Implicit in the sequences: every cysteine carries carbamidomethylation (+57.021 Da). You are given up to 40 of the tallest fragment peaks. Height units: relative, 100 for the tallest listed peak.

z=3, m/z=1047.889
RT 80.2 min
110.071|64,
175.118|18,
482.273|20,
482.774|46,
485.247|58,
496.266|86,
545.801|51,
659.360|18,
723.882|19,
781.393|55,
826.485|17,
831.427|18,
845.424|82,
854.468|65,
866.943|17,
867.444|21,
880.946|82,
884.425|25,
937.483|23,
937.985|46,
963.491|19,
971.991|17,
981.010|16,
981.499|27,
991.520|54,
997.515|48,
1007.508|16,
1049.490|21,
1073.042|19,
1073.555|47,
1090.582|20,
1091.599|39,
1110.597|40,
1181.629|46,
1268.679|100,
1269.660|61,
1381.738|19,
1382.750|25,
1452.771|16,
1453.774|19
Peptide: LLRDENLHVLNEDQALSALINWVYFR [0.99]
Chemical formula: C143H221N39O41
Calculated monoisotopic mass: 3140.6407 Da
Intensity explained: 80%
Bonds covered: 15 of 25
Source protein: Calicin (CCIN, Q13939)
Residues: 183-208
Observed mass: 3140.645 Da
Peak labels:
110.071  immonium H
175.118  y1
485.247  y3
496.266  b8²⁺
545.801  b9²⁺
659.360  b11²⁺
723.882  b12²⁺
781.393  b13²⁺
845.424  b14²⁺
854.468  b7
880.946  b15²⁺
884.425  y6
937.483  b16²⁺
937.985  b16²⁺ M+1
971.991  b17-H2O²⁺
981.010  b17²⁺
991.520  b8
997.515  y7
1007.508  b18-H2O²⁺
1073.042  b19²⁺
1073.555  b9-NH3
1090.582  b9
1110.597  y8
1181.629  y9
1268.679  y10
1381.738  y11
1382.750  y11 M+1
1452.771  y12
1453.774  y12 M+1

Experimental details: The biological material was derived from Homo sapiens. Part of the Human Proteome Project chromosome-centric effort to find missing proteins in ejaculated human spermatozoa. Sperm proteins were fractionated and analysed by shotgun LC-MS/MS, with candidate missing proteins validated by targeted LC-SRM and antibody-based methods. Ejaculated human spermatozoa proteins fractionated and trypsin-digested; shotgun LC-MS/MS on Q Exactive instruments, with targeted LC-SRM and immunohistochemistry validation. The sample: material: ejaculated spermatozoa. Enzyme: trypsin. Fragmentation = HCD.